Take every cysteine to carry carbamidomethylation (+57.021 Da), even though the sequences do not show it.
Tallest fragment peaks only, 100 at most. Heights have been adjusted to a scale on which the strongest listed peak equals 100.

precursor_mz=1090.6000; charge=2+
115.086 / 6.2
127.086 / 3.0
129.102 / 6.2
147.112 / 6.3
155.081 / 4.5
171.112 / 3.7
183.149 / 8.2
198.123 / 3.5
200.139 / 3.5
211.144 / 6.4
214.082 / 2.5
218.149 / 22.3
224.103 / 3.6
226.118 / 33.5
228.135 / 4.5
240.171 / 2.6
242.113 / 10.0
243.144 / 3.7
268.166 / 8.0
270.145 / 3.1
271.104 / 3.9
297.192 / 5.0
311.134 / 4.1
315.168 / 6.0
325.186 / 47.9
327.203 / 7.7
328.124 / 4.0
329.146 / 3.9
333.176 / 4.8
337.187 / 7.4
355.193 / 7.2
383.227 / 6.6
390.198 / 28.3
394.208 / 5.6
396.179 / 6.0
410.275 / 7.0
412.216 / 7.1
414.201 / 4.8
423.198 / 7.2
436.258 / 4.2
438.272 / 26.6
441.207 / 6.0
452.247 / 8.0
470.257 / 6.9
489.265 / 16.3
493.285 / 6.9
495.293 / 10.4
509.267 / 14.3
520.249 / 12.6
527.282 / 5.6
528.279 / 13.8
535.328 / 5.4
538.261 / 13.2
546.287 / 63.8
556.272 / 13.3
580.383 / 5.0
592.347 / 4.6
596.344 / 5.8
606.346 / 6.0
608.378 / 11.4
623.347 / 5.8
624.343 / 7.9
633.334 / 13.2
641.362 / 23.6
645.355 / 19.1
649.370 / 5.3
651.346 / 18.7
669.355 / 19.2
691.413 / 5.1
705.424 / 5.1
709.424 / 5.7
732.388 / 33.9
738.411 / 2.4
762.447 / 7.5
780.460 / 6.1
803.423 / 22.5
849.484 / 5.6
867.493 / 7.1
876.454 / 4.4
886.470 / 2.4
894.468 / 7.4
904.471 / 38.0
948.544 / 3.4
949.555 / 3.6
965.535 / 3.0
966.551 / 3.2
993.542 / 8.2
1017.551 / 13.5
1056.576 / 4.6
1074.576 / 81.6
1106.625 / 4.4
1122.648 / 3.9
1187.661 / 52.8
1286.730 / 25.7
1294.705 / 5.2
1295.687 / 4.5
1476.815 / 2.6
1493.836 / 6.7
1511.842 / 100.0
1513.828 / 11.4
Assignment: LGGSSGPLPQVIGLTASVGVGDAK
Confidence: 99%
PTMs: none
Mass error: +0.3 ppm
Intensity explained: 74%
Bonds covered: 19 of 23
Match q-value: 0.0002
Order taken from the database: L1-G2, S5-P7, P9-Q10
Explained peaks:
147.112,y(1) +K
218.149,y(2) +A
333.176,y(3) +D
390.198,y(4) +G
489.265,y(5) +V
546.287,y(6) +G
645.355,y(7) +V
732.388,y(8) +S
803.423,y(9) +A
904.471,y(10) +T
1017.551,y(11) +L
1074.576,y(12) +G
1187.661,y(13) +I
1286.730,y(14) +V
1511.842,y(16) +PQ
171.112,b(2) +LG
228.135,b(3) +G
315.168,b(4) +S
556.272,b(7) +SGP
669.355,b(8) +L
894.468,b(10) +PQ
993.542,b(11) +V
1106.625,b(12) +I
129.102,y(1)-H2O
528.279,y(6)-H2O
1056.576,y(12)-H2O
1493.836,y(16)-H2O
441.207,b(6)-H2O
538.261,b(7)-H2O
651.346,b(8)-H2O
876.454,b(10)-H2O
200.139,a(3)
641.362,a(8)
965.535,a(11)
127.086,internal GP-CO
155.081,internal GP
183.149,internal PL-CO
198.123,internal PQ-CO
211.144,internal PL
224.103,internal SGP-H2O
226.118,internal PQ
242.113,internal SGP
268.166,internal GPL
325.186,internal PQV
329.146,internal SSGP
438.272,internal LPQV
495.293,internal PQVIG
608.378,internal PQVIGL

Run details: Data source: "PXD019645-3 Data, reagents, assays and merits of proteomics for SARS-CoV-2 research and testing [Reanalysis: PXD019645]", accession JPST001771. Sample conditions: material: cells. Digest: trypsin. For these measurements the instrument was Orbitrap Fusion Lumos.